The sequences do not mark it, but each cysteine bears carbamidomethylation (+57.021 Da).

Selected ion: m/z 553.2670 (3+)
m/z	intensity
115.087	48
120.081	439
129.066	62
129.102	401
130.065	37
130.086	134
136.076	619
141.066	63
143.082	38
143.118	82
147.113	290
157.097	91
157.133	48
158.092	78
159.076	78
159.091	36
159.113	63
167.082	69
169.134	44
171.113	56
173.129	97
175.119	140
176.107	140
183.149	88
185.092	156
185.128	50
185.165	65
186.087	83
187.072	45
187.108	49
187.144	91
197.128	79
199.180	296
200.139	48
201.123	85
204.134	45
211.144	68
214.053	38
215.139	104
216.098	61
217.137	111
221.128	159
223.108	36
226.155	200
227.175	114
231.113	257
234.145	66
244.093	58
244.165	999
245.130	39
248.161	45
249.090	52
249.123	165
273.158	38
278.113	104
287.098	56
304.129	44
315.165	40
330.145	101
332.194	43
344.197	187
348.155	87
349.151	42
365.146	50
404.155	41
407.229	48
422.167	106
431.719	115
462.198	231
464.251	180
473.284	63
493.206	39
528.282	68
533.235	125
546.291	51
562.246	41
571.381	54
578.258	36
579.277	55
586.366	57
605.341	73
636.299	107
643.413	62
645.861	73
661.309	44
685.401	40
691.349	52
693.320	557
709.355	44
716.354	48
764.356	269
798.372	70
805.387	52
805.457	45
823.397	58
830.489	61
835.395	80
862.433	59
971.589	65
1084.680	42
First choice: FTIPSYNAAGGDGYPK, high
Error: +0.5 ppm | Bond coverage: 12 of 15 | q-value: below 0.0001 | Organism: Aliivibrio salmonicida | Measured neutral mass: 1656.779 Da | Order taken from the database: F1-T2, I3-S5
Assignments: 115.087 internal-AA-CO; 120.081 immonium F; 129.066 internal-AG; 129.102 y1-H2O; 130.086 y1-NH3; 136.076 immonium Y; 143.082 internal-AA; 147.113 y1; 157.097 internal-PS-CO; 158.092 internal-NA-CO; 167.082 internal-PS-H2O; 183.149 internal-IP-CO; 185.092 internal-PS; 186.087 internal-NA; 187.144 internal-TI-CO; 197.128 internal-TI-H2O; 211.144 internal-IP; 215.139 internal-TI; 221.128 a2; 226.155 y2-H2O; 231.113 b2-H2O; 244.165 y2; 249.123 b2; 278.113 internal-YN; 287.098 internal-GGDG; 330.145 internal-PSY-H2O; 344.197 b3-H2O; 348.155 internal-PSY; 349.151 internal-YNA; 365.146 internal-SYN; 407.229 y3; 462.198 internal-PSYN; 464.251 y4; 528.282 b5-H2O; 533.235 internal-PSYNA; 546.291 b5; 562.246 y5-NH3; 579.277 y5; 636.299 y6; 691.349 b6-H2O; 693.320 y7; 709.355 b6; 764.356 y8; 805.387 b7-H2O; 823.397 b7; 835.395 y9

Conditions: The sample material stems from Aliivibrio salmonicida LFI1238. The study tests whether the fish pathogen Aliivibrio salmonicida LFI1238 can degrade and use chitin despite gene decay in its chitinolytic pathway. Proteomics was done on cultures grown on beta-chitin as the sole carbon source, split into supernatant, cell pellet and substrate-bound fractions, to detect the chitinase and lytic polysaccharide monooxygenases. Recorded for this sample: strain: LFI1238; medium: minimal medium with 1% beta-chitin as sole carbon source; time: mid-exponential phase. Digestion protease: trypsin. The measurements used Q Exactive as the mass spectrometer and HCD for fragmentation.